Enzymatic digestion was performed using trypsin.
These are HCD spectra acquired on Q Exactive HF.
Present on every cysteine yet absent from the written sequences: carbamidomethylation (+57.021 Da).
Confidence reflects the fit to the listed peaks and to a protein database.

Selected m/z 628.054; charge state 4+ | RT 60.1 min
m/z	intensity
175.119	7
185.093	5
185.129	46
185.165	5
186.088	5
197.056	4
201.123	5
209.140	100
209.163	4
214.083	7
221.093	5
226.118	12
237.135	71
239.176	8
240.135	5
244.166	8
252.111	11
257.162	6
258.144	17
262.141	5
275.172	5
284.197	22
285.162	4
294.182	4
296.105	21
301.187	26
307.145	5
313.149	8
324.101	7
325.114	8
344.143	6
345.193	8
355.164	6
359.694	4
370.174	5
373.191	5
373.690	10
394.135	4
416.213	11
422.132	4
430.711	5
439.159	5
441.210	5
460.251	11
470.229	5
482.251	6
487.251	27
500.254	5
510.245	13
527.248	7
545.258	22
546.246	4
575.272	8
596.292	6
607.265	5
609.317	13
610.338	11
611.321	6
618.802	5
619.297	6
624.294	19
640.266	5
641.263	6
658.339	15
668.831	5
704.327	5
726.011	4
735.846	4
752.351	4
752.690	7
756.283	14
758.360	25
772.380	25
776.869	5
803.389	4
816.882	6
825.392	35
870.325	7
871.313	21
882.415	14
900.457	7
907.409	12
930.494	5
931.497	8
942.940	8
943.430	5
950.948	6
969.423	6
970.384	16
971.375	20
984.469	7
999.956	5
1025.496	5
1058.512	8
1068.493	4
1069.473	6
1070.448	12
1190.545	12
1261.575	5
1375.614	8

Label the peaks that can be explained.
209.140: a2 | 237.135: b2 | 825.392: y14^2+ | 758.360: y20^3+ | 624.294: internal PAGFHN | 258.144: y2-17 | 882.415: y15^2+ | 609.317: b6 | 510.245: internal PAGFH | 226.118: internal PAG | 460.251: y4 | 373.690: b7^2+ | 575.272: y5 | 611.321: y10^2+ | 816.882: y14-17^2+ | 257.162: y2-18 | 950.948: y16^2+ | 344.143: internal VED | 704.327: y6 | 373.191: internal PAGF | 668.831: y11^2+ | 275.172: y2 | 470.229: b9-18^2+ | 430.711: b8^2+ | 776.869: y13^2+ | 803.389: y7 | 726.011: y19^3+

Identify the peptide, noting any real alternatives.
HVPAGFHNPSEDRYVVEDANQK - near certain

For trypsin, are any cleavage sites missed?
1; cleavage was missed after R13.

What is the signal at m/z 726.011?
The identity of the m/z 726.011 peak is y19^3+: the last 19 residues (AGFHNPSEDRYVVEDANQK), charge 3+.

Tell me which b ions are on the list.
b2, b6, b7 and b8.